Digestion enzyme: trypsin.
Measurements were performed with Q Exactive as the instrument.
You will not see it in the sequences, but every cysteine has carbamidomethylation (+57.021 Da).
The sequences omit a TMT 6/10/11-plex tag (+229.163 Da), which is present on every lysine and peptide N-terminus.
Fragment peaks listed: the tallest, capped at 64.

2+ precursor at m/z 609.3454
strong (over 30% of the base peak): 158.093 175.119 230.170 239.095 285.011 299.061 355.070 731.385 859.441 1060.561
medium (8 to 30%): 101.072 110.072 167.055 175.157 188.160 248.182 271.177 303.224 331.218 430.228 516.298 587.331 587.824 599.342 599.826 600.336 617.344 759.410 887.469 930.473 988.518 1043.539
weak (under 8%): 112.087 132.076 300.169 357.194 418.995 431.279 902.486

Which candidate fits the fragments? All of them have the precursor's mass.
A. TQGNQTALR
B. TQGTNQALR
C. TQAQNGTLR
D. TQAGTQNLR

B

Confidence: 99%
What each peak is:
ion	m/z
y(1)	175.119
y(7)	759.410
y(8)	887.469
b(1)	331.218
b(3)	516.298
b(4)	617.344
b(5)	731.385
b(6)	859.441
b(7)	930.473
y(1)-NH3	158.093
y(2)-NH3	271.177
b(4)-H2O	599.342
a(1)	303.224
a(2)	431.279
a(7)	902.486
parent-H2O++	600.336
Imm-Q	101.072
Imm-R-NH3	112.087
cleaved tag	230.170